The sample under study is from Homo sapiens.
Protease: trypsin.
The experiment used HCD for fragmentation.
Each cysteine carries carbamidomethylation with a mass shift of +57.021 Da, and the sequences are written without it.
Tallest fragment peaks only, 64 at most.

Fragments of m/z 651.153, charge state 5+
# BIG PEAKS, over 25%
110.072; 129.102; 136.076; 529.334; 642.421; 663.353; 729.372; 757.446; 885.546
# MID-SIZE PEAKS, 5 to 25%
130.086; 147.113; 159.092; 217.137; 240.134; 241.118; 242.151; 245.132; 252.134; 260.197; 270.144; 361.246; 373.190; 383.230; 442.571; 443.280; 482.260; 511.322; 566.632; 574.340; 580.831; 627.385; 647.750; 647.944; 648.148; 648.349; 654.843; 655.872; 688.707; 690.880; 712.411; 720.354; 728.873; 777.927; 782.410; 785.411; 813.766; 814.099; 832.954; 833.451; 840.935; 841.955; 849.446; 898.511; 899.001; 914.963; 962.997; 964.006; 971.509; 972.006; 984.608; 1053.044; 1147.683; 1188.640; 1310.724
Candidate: KELQKWDFIHMIQMLYYVKDIPATLK 99%
Modifications: none; Elemental formula: C154H239N35O38S2; Protein match: Histamine N-methyltransferase (HNMT, P50135); Organism: Homo sapiens; Precursor neutral mass: 3250.729 Da
Assigned peaks: 110.072 = imm(H), 129.102 = y1-H2O, 130.086 = y1-NH3, 136.076 = imm(Y), 147.113 = y1, 159.092 = imm(W), 217.137 = internal-MI-CO, 240.134 = b2-H2O, 241.118 = b2-NH3, 242.151 = internal-LQ, 245.132 = internal-MI, 252.134 = internal-PAT-H2O, 260.197 = y2, 270.144 = internal-PAT, 361.246 = y3, 373.190 = internal-MIQ, 383.230 = y10(3+), 442.571 = b10(3+), 443.280 = y8(2+), 482.260 = b4-NH3, 511.322 = y5-H2O, 529.334 = y5, 566.632 = b13(3+), 574.340 = y10(2+), 627.385 = b5, 642.421 = y6, 647.750 = prec-NH3(5+), 654.843 = b10-NH3(2+), 655.872 = y11(2+), 663.353 = b10(2+), 688.707 = y17(3+), 712.411 = y12(2+), 720.354 = b11-NH3(2+), 728.873 = b11(2+), 729.372 = b11(2+) 13C, 757.446 = y7, 777.927 = y13(2+), 785.411 = b12(2+), 813.766 = y20(3+), 814.099 = y20(3+) 13C, 832.954 = y14-H2O(2+), 833.451 = y14-NH3(2+), 840.935 = b13-NH3(2+), 841.955 = y14(2+), 849.446 = b13(2+), 885.546 = y8, 898.511 = y15(2+), 914.963 = b14(2+), 962.997 = b15-NH3(2+), 971.509 = b15(2+), 972.006 = b15(2+) 13C, 984.608 = y9, 1053.044 = b16(2+), 1147.683 = y10, 1188.640 = b9, 1310.724 = y11